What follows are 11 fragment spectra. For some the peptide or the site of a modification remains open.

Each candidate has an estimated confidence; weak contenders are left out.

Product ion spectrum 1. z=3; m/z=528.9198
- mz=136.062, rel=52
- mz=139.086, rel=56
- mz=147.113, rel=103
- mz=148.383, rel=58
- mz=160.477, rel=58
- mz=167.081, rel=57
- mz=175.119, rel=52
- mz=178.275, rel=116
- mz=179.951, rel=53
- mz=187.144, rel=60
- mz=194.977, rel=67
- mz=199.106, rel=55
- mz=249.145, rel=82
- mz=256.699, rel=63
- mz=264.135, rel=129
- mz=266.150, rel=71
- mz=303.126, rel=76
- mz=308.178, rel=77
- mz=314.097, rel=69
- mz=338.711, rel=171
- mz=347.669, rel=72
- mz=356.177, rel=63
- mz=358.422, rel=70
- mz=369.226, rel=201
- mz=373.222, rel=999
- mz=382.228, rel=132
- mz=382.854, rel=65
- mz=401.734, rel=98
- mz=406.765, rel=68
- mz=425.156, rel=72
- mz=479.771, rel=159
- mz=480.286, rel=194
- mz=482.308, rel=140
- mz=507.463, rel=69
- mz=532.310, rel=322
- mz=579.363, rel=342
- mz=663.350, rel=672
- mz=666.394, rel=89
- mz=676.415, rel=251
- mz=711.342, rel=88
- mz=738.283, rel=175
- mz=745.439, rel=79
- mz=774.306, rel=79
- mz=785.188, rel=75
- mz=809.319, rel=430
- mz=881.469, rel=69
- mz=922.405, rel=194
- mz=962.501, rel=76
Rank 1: S[Phospho]RTPTDALMANSIK
Posterior probability: 50%
Other possibilities: SRT[Phospho]PTDALMANSIK (45%)
Matched peaks (first sequence):
y1: 147.11
b5-H2O^2+: 303.13
b7-H3PO4^2+: 356.18
b3: 425.16
y5: 532.31
y6: 663.35
b7-H3PO4: 711.34
b6: 738.28
b7: 809.32
b8: 922.41
y9: 962.50

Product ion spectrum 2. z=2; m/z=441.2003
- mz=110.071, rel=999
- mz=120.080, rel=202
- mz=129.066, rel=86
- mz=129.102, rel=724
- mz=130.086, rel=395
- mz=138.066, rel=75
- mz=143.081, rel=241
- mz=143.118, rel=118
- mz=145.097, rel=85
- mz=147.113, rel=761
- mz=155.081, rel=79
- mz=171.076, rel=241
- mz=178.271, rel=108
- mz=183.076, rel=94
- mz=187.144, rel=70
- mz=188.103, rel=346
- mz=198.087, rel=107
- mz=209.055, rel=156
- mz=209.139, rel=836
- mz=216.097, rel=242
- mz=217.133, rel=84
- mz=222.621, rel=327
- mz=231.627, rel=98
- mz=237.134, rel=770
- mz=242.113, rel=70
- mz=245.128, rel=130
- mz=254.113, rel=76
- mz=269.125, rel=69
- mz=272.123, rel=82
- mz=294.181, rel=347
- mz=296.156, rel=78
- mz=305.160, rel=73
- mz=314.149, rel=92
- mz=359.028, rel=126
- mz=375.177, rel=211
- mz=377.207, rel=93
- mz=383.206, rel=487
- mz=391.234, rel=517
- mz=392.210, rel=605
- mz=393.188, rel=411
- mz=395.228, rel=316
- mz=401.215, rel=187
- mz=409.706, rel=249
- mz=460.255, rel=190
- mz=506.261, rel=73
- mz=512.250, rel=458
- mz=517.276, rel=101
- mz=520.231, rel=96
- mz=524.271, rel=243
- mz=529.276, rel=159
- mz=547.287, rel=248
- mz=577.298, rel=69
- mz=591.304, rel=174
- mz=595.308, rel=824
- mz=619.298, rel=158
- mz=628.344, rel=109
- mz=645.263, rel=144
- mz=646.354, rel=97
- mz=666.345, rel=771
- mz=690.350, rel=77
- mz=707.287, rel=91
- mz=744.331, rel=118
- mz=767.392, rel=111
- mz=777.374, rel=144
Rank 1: HVSS[Phospho]PFK
Posterior probability: 90%
Other possibilities: HVS[Phospho]SPFK (10%)
Matched peaks (first sequence):
immonium H: 110.07
immonium F: 120.08
y1-H2O: 129.10
y1-NH3: 130.09
y1: 147.11
a2: 209.14
int PF-CO: 217.13
b2: 237.13
int PF: 245.13
y2: 294.18
y3: 391.23
parent-H3PO4^2+: 392.21
b4-H3PO4: 393.19
y4-H3PO4: 460.26
y5-H3PO4: 547.29
y5: 645.26
y6-H3PO4: 646.35
y6: 744.33

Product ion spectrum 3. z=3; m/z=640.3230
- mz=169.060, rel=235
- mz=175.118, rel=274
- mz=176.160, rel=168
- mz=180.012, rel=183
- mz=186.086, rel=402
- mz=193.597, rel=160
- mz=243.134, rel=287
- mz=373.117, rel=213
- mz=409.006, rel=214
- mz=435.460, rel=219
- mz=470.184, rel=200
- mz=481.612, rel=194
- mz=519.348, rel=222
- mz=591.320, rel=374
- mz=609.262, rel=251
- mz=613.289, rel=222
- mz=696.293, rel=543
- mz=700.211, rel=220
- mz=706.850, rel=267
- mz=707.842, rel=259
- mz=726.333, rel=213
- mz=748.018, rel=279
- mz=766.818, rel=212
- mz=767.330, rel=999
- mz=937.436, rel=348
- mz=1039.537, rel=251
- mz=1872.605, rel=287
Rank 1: no confident match

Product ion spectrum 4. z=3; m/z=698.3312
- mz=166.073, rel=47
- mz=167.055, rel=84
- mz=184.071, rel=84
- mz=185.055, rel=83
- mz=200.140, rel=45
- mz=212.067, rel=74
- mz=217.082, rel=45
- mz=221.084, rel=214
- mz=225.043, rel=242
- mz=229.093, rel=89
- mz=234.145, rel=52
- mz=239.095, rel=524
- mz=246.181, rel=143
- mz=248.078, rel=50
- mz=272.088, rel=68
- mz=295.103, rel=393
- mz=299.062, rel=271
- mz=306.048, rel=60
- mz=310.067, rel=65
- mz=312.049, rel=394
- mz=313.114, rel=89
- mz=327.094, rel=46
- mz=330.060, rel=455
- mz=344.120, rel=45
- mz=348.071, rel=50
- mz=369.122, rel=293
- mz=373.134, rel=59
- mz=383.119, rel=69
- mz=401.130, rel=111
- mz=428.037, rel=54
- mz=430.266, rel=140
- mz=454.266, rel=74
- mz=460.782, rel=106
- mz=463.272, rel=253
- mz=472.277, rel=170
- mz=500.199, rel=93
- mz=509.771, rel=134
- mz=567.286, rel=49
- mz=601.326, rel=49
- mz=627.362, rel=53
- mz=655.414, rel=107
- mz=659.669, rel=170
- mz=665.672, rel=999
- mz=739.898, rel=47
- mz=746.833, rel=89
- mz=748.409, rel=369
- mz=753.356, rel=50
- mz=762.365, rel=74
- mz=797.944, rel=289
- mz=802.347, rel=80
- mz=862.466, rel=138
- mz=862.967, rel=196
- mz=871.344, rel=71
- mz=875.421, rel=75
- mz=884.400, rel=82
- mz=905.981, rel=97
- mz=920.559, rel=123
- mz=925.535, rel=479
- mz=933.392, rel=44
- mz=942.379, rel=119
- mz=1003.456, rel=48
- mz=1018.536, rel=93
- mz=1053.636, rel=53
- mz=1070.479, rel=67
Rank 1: S[Phospho]DSEVNQEAKPEVKPEVK
Posterior probability: 95%
Matched peaks:
b2-H3PO4: 185.06
int AK: 200.14
int SE: 217.08
y2: 246.18
b3-H3PO4: 272.09
b4-H3PO4: 401.13
y4-H2O: 454.27
y8^2+: 463.27
y4: 472.28
b5-H3PO4: 500.20
y11^2+: 627.36
parent-H3PO4^3+: 665.67
y13-NH3^2+: 739.90
y13^2+: 748.41
b14-H3PO4^2+: 762.37
y14^2+: 797.94
b14-H2O^2+: 802.35
y15^2+: 862.47
y15^2+ iso1: 862.97
b8-H3PO4: 871.34
b16-H3PO4^2+: 875.42
y16^2+: 905.98
y8: 925.54
b9-H3PO4: 942.38
y9: 1053.64
b10-H3PO4: 1070.48

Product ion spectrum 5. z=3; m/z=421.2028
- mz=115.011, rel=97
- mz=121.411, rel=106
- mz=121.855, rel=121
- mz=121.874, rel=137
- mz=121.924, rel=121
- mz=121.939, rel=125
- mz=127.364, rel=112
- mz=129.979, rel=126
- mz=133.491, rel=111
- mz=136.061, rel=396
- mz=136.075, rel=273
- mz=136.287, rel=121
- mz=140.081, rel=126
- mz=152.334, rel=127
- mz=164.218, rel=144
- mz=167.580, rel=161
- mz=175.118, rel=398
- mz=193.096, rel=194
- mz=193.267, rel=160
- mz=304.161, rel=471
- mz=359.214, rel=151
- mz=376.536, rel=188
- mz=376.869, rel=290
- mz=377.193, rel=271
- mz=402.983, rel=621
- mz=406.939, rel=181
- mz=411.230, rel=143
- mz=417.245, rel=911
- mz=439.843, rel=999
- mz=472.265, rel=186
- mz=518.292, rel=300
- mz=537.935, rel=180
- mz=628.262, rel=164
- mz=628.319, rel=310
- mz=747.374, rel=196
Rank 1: GYRVS[Phospho]TTLER
Posterior probability: 70%
Other possibilities: GYRVST[Phospho]TLER (25%)
Matched peaks (first sequence):
immonium Y: 136.08
y1: 175.12
a2: 193.10
y2: 304.16
b3: 377.19
y3: 417.25
y8-H3PO4^2+: 472.27
y4: 518.29
b7-H3PO4: 747.37

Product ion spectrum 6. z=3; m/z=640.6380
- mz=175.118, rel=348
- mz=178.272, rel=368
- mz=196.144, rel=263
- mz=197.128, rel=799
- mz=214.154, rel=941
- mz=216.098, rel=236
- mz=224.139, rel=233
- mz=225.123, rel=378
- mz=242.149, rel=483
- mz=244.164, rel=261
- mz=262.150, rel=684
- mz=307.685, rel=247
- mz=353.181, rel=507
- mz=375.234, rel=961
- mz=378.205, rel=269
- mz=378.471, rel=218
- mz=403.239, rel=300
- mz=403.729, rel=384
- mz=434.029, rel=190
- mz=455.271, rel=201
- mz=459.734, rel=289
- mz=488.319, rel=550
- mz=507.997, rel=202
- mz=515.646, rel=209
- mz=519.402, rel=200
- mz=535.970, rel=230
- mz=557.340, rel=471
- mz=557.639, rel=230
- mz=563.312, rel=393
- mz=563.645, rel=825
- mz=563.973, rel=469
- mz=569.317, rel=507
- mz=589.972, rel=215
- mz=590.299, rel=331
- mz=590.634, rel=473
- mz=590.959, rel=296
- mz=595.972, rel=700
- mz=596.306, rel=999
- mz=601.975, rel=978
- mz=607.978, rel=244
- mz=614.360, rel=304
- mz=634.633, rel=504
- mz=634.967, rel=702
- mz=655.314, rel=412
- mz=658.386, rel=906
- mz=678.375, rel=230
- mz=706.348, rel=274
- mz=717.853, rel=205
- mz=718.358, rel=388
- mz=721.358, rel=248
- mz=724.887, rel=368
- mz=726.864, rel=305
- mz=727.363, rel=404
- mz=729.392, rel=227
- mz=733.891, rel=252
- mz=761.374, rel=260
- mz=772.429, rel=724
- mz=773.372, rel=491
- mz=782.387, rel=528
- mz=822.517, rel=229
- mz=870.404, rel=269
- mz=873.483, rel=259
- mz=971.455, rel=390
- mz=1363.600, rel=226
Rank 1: QLQGKNS[Phospho]LTNTS[Phospho]ILSR
Posterior probability: 98%
Matched peaks:
y1: 175.12
a2: 214.15
b2-H2O: 224.14
b2-NH3: 225.12
b2: 242.15
y2: 262.15
b3-NH3: 353.18
y3: 375.23
y4: 488.32
y5-H3PO4: 557.34
parent-H3PO4^3+: 607.98
parent-H2O^3+: 634.63
parent-NH3^3+: 634.97
y5: 655.31
y6-H3PO4: 658.39
y13-H3PO4^2+: 726.86
y13-H3PO4^2+ iso1: 727.36
y7-H3PO4: 772.43
y7: 870.40
y8-H3PO4: 873.48
y8: 971.46

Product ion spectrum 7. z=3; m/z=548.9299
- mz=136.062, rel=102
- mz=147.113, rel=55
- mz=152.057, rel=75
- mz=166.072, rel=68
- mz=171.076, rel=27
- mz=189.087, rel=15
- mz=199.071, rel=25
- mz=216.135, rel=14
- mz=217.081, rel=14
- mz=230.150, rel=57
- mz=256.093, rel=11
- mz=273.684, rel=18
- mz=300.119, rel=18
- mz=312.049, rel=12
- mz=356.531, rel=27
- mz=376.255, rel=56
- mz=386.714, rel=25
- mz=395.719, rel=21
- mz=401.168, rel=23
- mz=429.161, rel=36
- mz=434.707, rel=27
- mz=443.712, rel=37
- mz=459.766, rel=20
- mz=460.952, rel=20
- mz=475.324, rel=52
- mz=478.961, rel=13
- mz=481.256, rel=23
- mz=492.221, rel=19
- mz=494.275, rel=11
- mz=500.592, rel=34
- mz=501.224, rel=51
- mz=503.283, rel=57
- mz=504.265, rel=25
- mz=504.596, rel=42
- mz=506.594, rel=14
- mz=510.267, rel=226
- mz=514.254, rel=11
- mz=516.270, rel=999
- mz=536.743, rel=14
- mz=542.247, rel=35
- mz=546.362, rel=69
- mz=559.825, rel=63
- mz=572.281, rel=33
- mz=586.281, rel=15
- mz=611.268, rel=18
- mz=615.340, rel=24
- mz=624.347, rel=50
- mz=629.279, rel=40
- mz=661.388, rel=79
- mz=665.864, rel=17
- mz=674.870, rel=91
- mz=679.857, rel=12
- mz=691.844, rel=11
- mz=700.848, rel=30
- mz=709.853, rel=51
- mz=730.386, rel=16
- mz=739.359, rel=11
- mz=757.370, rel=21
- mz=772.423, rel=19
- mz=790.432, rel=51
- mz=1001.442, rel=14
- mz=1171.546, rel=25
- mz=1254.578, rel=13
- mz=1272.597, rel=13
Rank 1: SET[Phospho]ELSKEDAVTKK
Posterior probability: 60%
Other possibilities: S[Phospho]ETELSKEDAVTKK (35%)
Matched peaks (first sequence):
y1: 147.11
a2: 189.09
b2-H2O: 199.07
int SK: 216.14
b2: 217.08
int TK: 230.15
y5^2+: 273.68
b3-H3PO4: 300.12
y3: 376.26
y7-H2O^2+: 386.71
y7^2+: 395.72
b4-H3PO4: 429.16
b8-H3PO4^2+: 443.71
y8^2+: 459.77
y4: 475.32
y9-H2O^2+: 494.28
b9-H3PO4^2+: 501.22
y9^2+: 503.28
parent-H3PO4^3+: 516.27
b10-H3PO4^2+: 536.74
b5-H3PO4: 542.25
y5: 546.36
y10^2+: 559.83
b11-H3PO4^2+: 586.28
y11-H2O^2+: 615.34
y11^2+: 624.35
b6-H3PO4: 629.28
y6: 661.39
y12-H3PO4^2+: 665.86
b13-H3PO4^2+: 700.85
y13-H3PO4^2+: 730.39
b7-H3PO4: 757.37
y7-H2O: 772.42
y7: 790.43
b9-H3PO4: 1001.44
b11-H3PO4: 1171.55
b12-H3PO4: 1272.60

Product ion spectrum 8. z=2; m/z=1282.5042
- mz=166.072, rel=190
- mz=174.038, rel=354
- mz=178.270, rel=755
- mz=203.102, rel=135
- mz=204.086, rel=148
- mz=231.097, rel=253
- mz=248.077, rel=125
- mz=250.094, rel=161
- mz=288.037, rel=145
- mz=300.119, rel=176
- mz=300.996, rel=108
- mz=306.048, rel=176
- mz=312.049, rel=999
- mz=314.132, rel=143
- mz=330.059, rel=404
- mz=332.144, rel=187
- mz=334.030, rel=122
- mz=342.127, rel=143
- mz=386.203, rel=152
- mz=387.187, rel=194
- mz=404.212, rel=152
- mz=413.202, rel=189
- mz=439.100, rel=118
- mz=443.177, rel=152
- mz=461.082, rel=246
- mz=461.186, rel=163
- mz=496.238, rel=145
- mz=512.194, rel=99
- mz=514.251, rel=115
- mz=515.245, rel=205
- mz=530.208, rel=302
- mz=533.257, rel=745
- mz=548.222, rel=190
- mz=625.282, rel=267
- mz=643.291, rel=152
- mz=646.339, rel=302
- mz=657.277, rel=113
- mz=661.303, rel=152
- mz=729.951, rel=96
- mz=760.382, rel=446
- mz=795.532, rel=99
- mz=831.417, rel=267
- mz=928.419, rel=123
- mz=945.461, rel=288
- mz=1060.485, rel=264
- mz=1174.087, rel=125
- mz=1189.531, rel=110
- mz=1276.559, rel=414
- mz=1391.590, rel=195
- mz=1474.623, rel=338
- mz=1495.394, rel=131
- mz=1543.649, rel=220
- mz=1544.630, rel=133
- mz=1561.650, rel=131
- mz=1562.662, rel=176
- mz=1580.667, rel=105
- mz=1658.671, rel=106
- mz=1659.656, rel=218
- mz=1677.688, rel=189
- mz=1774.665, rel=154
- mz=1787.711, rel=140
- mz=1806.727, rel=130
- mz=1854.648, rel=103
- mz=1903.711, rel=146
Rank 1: TETESIEDST[Phospho]DSEDNANIEQEK
Posterior probability: 55%
Other possibilities: TETESIEDS[Phospho]TDSEDNANIEQEK (45%)
Matched peaks (first sequence):
a2: 203.10
b2: 231.10
b3-H2O: 314.13
b3: 332.14
y3-H2O: 386.20
y3-NH3: 387.19
y3: 404.21
b4-H2O: 443.18
b4: 461.19
y4-H2O: 515.25
b5-H2O: 530.21
y4: 533.26
b5: 548.22
b6-H2O: 643.29
y5: 646.34
b6: 661.30
y6: 760.38
y7: 831.42
y8: 945.46
y9: 1060.49
y10: 1189.53
y11: 1276.56
y12: 1391.59
y13-H3PO4: 1474.62
y14-H3PO4: 1561.65
y14-H3PO4 iso1: 1562.66
y15: 1774.67
y16: 1903.71

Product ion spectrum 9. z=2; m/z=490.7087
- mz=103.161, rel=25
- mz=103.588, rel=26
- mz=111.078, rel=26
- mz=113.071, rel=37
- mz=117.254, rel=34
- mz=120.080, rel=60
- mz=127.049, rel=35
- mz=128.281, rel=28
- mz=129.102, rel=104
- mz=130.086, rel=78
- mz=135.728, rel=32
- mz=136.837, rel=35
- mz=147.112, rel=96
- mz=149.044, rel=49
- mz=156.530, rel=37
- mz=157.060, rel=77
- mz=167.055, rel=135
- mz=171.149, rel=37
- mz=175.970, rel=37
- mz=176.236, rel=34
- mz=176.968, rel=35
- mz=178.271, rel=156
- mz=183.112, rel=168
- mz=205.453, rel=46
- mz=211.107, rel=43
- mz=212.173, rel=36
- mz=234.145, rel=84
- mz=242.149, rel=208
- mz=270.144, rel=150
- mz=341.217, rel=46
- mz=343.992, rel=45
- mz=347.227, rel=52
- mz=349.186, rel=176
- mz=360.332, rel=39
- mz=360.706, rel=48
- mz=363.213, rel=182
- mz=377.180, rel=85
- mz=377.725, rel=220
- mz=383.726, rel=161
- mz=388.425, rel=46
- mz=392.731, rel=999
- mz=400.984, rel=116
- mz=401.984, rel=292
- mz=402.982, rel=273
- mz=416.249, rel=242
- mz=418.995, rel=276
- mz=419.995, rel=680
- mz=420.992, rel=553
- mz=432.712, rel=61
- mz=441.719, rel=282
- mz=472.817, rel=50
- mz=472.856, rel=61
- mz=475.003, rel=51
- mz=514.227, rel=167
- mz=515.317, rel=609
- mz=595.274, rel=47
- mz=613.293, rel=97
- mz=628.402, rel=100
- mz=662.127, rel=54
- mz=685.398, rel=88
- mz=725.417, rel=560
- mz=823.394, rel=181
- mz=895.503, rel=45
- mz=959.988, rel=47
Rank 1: S[Phospho]SLVS[Phospho]LSK
Posterior probability: 55%
Other possibilities: SS[Phospho]LVS[Phospho]LSK (40%)
Matched peaks (first sequence):
y1-H2O: 129.10
y1-NH3: 130.09
y1: 147.11
b2-H3PO4: 157.06
y2: 234.15
b3-H3PO4: 270.14
y3: 347.23
y4-H3PO4: 416.25
parent-H3PO4^2+: 441.72
y4: 514.23
y5-H3PO4: 515.32
y5: 613.29
y6-H3PO4: 628.40

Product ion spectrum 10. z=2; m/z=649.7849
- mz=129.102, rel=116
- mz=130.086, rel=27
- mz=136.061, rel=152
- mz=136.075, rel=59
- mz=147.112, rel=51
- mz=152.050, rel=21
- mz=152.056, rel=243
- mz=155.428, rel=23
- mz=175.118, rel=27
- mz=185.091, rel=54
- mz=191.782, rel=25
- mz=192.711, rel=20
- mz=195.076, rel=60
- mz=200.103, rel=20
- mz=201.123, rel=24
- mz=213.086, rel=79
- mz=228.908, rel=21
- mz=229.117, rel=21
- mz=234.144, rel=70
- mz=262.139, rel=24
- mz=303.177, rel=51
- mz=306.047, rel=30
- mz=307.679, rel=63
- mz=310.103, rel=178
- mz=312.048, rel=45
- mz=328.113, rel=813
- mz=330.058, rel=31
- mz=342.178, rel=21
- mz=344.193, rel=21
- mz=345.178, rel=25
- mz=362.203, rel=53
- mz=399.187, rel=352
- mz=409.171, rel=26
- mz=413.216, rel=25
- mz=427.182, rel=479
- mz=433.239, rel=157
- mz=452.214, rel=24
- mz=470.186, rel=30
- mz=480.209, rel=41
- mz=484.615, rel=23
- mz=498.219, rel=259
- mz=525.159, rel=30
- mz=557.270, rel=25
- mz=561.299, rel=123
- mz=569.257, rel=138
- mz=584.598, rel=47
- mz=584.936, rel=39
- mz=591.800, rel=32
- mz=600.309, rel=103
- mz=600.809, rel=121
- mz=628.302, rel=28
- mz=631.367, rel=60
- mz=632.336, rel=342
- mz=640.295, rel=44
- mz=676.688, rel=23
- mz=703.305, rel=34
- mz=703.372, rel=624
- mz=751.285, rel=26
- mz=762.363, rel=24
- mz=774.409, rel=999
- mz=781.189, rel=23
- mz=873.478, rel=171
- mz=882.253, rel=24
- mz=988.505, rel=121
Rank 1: [Acetyl]-S[Phospho]TDVAAAQAQSK
Posterior probability: 70%
Other possibilities: [Acetyl]-ST[Phospho]DVAAAQAQSK (25%)
Matched peaks (first sequence):
y1-H2O: 129.10
y1-NH3: 130.09
y1: 147.11
int AQ: 200.10
b2-H3PO4: 213.09
y2: 234.14
b3-H3PO4: 328.11
int AAAQ: 342.18
y3-H2O: 344.19
y3-NH3: 345.18
y3: 362.20
b4-H3PO4: 427.18
y4: 433.24
b5-H3PO4: 498.22
b4: 525.16
y5: 561.30
b6-H3PO4: 569.26
y6: 632.34
b7-H3PO4: 640.30
y7: 703.37
y8: 774.41
y9: 873.48
y10: 988.51

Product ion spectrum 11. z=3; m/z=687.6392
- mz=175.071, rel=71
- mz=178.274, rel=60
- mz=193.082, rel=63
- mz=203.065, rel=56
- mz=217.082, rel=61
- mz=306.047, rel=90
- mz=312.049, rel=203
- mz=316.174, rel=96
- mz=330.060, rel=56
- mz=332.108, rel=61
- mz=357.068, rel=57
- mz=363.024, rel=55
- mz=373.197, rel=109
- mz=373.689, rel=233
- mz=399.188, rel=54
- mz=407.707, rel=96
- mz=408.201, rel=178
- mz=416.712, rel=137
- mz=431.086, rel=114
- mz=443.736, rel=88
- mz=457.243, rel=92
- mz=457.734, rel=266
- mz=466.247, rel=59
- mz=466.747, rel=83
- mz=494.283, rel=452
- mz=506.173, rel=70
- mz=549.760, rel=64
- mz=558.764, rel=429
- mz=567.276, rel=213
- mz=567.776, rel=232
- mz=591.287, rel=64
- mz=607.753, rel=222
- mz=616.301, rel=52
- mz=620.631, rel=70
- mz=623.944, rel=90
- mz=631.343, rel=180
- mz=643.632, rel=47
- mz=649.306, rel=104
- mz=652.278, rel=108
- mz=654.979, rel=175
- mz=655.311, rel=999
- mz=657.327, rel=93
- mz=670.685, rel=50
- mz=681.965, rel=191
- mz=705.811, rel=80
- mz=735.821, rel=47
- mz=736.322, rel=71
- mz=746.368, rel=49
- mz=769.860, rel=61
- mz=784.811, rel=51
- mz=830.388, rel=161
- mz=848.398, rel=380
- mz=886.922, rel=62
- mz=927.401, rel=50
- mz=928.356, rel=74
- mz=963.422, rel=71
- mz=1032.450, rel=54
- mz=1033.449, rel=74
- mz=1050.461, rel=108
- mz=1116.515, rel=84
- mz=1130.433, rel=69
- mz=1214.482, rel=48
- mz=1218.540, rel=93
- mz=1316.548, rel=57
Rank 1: not identified

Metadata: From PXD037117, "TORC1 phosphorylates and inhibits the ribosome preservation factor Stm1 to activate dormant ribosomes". Species in the dataset: Saccharomyces cerevisiae and Homo sapiens. Run on Orbitrap Fusion Lumos.